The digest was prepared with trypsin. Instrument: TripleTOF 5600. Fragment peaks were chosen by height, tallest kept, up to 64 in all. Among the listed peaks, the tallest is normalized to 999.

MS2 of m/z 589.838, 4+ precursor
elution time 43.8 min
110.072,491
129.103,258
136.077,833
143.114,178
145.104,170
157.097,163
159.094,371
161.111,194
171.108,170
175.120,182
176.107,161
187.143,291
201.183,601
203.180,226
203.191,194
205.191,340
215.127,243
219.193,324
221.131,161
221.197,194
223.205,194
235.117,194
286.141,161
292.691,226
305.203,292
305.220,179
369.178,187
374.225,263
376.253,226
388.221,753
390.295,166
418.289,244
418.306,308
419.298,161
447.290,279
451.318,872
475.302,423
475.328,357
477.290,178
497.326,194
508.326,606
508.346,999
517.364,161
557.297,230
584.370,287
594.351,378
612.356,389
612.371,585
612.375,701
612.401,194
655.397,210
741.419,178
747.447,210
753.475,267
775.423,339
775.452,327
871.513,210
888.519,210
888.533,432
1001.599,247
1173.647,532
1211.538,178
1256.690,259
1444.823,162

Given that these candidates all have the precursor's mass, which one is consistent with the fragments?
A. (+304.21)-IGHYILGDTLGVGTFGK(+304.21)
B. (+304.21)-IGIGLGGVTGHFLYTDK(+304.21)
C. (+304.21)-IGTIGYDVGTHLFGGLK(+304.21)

Candidate A.

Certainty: 99%
Ions assigned: 110.07 (immonium H), 136.08 (immonium Y), 286.14 (internal-LGD), 388.22 (b4++), 390.30 (a1+), 418.29 (b1+), 451.32 (y1+), 508.35 (y2+), 584.37 (a3+), 612.38 (b3+), 655.40 (y3+), 775.45 (b4+), 888.52 (b5+), 1001.60 (b6+), 1173.65 (b8+), 1256.69 (b9-H2O+), 1444.82 (b11+)